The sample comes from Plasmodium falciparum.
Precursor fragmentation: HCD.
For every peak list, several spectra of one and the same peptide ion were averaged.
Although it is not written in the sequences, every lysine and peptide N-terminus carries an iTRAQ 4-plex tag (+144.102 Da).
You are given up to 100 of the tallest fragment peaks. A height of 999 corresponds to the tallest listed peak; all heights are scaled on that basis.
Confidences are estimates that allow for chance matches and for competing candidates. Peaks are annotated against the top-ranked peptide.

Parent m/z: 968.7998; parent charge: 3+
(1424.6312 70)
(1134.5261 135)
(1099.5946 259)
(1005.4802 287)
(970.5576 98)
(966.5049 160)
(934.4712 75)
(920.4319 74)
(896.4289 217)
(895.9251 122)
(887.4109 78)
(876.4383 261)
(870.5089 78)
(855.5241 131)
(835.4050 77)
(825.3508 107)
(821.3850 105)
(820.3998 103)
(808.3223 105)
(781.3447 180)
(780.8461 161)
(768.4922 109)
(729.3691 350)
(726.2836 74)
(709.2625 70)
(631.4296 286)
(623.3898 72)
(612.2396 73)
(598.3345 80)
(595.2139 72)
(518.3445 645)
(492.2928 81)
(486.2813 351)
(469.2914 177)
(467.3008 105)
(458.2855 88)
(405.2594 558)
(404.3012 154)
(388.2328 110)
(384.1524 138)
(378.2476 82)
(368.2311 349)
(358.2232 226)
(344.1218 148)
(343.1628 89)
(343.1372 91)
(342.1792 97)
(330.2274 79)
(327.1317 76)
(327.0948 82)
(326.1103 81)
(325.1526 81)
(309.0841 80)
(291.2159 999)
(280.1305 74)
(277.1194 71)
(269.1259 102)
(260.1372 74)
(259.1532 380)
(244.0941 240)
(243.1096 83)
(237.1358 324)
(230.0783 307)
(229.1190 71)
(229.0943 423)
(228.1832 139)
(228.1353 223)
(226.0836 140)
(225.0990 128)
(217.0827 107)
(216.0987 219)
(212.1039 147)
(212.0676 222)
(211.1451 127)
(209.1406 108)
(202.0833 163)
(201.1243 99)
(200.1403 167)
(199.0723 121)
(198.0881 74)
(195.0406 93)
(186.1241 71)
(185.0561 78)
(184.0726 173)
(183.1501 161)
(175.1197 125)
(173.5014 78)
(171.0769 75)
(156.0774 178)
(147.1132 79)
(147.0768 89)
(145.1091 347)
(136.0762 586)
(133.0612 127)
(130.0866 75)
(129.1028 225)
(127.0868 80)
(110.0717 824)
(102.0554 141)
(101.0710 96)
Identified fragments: 101.0710 (Q immonium), 102.0554 (E immonium), 110.0717 (H immonium), 145.1091 (cleaved tag), 259.1532 (b1), 291.2159 (y1), 330.2274 (a2), 342.1792 (int NNI), 344.1218 (int DNN), 358.2232 (b2), 388.2328 (y2-NH3), 405.2594 (y2), 458.2855 (a3), 486.2813 (b3), 518.3445 (y3), 598.3345 (y9-NH3 2+), 631.4296 (y4), 729.3691 (b5), 768.4922 (y5), 855.5241 (y6), 876.4383 (b6), 970.5576 (y7), 1005.4802 (b7), 1099.5946 (y8), 1134.5261 (b8)
Sequence: NVQENFEENTDNNIEDSHILNK (confidence 0.99)
Chemical formula: C116[13C]6H190N34[15N]2O46; Cleavages seen: 15 of 21; Order taken from the database: E4-N5, N9-I14